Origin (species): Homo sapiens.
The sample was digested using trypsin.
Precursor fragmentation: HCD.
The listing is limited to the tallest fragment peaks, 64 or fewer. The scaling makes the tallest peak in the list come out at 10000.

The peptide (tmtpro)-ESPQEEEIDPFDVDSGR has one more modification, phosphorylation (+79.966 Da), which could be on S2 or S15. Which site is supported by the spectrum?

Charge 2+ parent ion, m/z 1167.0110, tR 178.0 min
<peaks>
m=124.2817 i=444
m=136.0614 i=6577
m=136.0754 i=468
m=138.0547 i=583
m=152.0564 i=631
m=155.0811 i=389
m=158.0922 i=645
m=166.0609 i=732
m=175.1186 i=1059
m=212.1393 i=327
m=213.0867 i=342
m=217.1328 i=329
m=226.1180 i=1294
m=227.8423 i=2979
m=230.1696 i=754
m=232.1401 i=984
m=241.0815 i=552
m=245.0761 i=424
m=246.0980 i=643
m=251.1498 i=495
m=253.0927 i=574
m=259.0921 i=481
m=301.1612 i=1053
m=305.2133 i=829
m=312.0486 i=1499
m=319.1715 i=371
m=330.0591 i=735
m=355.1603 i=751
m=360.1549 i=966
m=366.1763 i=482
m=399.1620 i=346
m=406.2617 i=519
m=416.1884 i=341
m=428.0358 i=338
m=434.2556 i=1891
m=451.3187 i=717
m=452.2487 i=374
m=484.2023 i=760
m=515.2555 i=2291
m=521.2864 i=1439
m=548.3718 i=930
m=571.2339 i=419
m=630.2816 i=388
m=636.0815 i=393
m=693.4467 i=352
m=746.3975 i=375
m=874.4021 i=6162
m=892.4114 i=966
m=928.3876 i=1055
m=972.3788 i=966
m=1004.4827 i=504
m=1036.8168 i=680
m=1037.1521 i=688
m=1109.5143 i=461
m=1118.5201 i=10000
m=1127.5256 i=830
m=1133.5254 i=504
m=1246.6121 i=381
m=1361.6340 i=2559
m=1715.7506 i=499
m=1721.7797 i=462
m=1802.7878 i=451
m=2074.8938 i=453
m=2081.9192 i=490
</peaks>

b2 at 521.2864, y8 at 972.3788 and b9 at 1361.6340 will fit S15 but will not fit S2. The modification is placed on S15, which gives (tmtpro)-ESPQEEEIDPFDVDS(ph)GR.

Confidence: 99%
Fragment ions: y1-NH3 (158.0922), y1 (175.1186), y2 (232.1401), y3-H3PO4 (301.1612), intact tag (305.2133), internal-PQE (355.1603), internal-DPF (360.1549), a1 (406.2617), y4-H3PO4 (416.1884), b1 (434.2556), internal-PQEE (484.2023), y5-H3PO4 (515.2555), b2 (521.2864), y6-H3PO4 (630.2816), b4 (746.3975), y8-H3PO4 (874.4021), y8 (972.3788), b6 (1004.4827), b7 (1133.5254), b8 (1246.6121), b9 (1361.6340)